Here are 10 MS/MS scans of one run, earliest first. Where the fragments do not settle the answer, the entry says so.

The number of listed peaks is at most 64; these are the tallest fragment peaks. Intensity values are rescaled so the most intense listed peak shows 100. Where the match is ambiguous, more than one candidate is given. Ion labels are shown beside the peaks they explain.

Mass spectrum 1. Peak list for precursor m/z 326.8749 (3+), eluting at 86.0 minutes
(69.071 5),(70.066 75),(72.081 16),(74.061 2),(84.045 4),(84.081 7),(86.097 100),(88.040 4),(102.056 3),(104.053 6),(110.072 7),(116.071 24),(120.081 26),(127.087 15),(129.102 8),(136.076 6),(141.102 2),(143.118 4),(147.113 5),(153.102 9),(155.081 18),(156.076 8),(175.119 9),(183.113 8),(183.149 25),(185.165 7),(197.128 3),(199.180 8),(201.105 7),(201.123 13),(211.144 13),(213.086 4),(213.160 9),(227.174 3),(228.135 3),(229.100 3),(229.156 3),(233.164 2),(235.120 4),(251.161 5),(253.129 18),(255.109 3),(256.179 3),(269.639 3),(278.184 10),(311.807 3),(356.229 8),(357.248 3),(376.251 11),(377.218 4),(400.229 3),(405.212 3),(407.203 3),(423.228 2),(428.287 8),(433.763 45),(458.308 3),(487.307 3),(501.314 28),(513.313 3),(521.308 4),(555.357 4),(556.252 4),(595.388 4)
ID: no confident match
Measured neutral mass: 977.603 Da

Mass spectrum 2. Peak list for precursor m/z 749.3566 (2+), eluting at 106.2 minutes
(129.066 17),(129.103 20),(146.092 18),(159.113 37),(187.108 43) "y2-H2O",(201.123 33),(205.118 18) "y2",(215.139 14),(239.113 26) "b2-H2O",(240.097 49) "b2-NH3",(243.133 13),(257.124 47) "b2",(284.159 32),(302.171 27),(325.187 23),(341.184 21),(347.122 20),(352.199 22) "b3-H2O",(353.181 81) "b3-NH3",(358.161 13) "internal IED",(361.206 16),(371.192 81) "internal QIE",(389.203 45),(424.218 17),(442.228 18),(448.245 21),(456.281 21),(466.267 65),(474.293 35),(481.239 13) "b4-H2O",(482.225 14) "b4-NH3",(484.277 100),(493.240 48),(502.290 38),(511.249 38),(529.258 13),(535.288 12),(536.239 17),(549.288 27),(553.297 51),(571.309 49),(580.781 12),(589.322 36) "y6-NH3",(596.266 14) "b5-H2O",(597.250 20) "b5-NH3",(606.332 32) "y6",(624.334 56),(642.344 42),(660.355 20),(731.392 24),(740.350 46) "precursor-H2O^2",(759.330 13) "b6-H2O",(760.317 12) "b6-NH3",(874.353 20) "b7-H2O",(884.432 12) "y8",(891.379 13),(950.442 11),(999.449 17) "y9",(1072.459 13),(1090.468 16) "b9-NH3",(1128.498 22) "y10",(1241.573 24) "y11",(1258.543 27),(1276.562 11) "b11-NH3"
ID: QQIEDYDKSVSVS, probability 90%
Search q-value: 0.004 | Measured neutral mass: 1496.699 Da | Termini: one end was not made by the enzyme | Stretches of unproven order: Y6-D7, K8-S11, V12-S13

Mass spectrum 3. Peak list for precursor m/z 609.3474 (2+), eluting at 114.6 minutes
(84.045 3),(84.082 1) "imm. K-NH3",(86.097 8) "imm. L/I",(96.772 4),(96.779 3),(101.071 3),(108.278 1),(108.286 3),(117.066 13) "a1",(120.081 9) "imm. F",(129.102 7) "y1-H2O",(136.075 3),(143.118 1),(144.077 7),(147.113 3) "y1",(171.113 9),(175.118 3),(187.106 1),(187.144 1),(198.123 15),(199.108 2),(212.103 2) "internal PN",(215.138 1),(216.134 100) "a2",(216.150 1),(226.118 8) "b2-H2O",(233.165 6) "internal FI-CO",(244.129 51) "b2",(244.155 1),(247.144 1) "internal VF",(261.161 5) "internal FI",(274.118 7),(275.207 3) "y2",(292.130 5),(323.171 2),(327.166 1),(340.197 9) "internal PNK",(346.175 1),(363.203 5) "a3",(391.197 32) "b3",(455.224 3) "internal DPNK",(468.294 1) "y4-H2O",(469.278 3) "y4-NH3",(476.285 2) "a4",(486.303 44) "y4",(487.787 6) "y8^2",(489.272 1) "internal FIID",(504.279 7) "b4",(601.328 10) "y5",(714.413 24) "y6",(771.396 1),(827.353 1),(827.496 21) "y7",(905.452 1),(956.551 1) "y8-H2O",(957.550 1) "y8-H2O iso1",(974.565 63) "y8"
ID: [Carbamidomethyl]-SVFIIDPNKK, probability 65%
Measured neutral mass: 1216.680 Da

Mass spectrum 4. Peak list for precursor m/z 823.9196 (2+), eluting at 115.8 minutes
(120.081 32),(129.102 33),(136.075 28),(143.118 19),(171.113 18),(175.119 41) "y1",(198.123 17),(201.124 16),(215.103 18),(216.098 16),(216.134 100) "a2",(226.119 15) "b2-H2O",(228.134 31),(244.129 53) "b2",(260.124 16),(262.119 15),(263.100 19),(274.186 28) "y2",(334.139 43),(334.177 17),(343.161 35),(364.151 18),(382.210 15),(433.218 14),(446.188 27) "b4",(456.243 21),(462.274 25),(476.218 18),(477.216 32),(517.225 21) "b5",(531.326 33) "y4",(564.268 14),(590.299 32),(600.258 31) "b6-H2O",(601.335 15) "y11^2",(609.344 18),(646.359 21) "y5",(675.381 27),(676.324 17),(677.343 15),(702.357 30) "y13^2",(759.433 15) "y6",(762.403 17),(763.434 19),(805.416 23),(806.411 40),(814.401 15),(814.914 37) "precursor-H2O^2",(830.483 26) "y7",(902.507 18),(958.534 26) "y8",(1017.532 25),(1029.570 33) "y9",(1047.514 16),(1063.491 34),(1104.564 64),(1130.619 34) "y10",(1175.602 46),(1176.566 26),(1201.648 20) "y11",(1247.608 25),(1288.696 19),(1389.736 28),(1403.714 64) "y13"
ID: [Carbamidomethyl]-SVSDATAQAIDKEVR, probability 60%
Measured neutral mass: 1645.825 Da

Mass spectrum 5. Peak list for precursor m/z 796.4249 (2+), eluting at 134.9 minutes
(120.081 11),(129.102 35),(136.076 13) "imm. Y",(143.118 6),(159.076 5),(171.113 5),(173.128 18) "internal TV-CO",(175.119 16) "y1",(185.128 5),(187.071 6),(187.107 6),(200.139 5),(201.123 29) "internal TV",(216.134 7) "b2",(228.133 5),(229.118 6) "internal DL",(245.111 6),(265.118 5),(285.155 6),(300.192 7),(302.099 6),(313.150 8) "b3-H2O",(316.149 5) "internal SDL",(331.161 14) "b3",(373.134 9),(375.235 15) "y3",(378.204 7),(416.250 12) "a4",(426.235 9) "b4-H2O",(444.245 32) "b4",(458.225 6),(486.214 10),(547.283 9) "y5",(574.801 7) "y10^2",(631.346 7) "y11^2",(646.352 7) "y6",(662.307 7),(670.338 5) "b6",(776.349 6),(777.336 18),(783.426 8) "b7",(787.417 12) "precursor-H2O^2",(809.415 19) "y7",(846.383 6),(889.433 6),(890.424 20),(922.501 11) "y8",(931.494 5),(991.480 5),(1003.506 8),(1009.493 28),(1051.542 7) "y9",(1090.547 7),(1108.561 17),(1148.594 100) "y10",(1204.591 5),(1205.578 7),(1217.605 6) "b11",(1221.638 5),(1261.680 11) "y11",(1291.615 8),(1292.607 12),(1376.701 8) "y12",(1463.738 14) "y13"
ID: KSDLPEIYVGDTVR, probability 90%
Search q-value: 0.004 | Measured neutral mass: 1590.835 Da | Termini: one end was not made by the enzyme | Stretches of unproven order: G10-D11, T12-V13

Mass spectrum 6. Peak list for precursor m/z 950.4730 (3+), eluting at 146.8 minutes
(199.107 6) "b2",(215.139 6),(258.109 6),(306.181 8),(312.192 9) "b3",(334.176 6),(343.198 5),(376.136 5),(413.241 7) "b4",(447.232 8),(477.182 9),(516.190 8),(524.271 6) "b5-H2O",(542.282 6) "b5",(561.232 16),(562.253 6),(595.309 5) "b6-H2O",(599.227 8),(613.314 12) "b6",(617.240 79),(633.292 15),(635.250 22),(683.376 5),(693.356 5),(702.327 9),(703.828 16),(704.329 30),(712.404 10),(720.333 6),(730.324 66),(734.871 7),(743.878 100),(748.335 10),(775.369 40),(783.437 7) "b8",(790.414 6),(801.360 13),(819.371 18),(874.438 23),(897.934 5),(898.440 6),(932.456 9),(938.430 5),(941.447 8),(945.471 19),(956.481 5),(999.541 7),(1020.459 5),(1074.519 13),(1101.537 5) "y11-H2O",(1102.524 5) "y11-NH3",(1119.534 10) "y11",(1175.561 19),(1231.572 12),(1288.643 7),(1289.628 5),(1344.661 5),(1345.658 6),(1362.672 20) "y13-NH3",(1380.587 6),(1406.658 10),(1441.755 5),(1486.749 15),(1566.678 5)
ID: TPLTEAVAAADSQ[Deamidated]GRFLSNTEVQAASGR at M+1, probability 45% or TPLTEAVAAADSQGRFLSNTEVQAASGR at M+2, probability 25% or TPLTEAVAAADSQGRFLSN[Deamidated]TEVQAASGR at M+1, probability 10%
The extra dalton could be deamidation or an isotope peak.
Measured neutral mass: 2848.397 Da (M+1 peak)

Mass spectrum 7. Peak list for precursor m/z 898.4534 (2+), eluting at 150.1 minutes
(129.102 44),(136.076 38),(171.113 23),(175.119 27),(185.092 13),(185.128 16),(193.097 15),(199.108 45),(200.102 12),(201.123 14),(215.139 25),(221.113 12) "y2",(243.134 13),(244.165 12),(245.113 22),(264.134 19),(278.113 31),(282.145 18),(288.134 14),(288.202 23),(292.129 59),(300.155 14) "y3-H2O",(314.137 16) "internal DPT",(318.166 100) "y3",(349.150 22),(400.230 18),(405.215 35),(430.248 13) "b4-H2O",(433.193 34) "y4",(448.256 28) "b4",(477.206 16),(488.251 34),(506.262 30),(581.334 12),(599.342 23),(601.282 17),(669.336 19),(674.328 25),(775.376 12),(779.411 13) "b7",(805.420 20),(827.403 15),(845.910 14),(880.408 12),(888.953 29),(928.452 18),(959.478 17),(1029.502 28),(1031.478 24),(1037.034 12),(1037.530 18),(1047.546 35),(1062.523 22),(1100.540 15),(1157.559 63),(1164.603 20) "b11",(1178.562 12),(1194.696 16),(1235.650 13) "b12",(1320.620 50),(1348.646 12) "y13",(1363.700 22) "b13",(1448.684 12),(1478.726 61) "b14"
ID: ATKFPSFSQGLAQDPTT, probability 85%
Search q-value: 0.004 | Measured neutral mass: 1794.892 Da | Termini: one end was not made by the enzyme | Stretches of unproven order: A1-F4, P5-F7, S8-L11

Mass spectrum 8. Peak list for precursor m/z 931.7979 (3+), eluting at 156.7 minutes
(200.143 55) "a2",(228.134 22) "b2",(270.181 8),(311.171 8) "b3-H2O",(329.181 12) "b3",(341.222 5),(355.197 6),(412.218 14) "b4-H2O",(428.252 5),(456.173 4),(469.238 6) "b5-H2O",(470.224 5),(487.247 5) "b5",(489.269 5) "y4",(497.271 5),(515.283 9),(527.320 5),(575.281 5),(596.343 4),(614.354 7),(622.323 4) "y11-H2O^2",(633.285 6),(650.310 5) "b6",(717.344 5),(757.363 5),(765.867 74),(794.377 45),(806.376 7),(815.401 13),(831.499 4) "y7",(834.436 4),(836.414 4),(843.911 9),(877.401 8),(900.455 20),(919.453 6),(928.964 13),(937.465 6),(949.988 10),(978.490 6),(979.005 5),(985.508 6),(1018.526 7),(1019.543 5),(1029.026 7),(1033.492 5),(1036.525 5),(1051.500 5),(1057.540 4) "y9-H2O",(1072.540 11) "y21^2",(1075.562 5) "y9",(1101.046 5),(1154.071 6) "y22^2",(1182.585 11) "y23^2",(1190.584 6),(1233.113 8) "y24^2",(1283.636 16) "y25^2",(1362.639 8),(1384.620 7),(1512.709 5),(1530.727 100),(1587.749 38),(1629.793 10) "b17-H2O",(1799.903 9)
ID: [Carbamidomethyl]-GLTTGYESAVAIPSAGDAEDLTKENVK, probability 35%
Measured neutral mass: 2792.372 Da

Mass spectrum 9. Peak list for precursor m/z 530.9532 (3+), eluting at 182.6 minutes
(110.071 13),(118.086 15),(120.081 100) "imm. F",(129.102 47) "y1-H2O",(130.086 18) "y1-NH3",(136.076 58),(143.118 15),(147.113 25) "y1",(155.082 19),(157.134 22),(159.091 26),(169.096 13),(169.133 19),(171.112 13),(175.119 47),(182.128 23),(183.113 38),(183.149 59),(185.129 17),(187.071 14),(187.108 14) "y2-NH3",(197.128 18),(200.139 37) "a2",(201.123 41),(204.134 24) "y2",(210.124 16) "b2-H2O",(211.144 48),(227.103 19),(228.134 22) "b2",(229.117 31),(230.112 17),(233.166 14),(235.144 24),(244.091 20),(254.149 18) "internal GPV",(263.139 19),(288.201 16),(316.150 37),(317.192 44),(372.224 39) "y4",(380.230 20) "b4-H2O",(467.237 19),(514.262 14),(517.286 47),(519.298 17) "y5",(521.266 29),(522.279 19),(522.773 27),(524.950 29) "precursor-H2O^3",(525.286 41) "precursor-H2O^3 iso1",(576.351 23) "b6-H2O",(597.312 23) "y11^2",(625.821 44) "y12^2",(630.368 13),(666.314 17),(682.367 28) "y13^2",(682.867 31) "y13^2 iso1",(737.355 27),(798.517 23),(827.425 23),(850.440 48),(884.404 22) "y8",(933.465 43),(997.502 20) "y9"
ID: QVIGPVLDVEFPAGK + a sodium ion in place of a proton (+21.982 Da) (site open), probability 90%
Measured neutral mass: 1589.838 Da

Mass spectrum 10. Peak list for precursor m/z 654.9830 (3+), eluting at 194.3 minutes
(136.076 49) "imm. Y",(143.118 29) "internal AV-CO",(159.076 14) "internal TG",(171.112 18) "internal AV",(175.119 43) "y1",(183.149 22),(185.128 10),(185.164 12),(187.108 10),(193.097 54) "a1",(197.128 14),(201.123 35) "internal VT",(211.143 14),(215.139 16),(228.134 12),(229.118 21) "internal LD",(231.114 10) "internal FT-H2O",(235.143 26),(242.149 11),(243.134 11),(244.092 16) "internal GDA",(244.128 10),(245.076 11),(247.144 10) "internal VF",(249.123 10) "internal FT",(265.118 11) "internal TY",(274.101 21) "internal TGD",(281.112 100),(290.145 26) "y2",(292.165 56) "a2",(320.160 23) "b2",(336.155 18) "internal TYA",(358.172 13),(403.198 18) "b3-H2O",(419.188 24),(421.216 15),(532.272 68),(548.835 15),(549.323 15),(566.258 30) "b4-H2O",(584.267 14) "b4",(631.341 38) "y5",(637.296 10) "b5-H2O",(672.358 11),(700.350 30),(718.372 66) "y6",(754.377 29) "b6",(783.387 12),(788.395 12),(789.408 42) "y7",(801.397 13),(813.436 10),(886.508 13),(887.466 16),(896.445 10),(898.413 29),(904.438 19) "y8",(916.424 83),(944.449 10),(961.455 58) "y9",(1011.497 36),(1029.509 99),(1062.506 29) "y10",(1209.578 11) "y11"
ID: [Carbamidomethyl]-YVTYAVFTGDASILDDR, probability 70%
Measured neutral mass: 1961.927 Da

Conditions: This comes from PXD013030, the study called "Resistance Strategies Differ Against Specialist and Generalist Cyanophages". Conditions of this sample: organism: Synechococcus; treatment: cyanophage infection. The proteins underwent trypsin digestion. Run on Q Exactive, fragmented with HCD.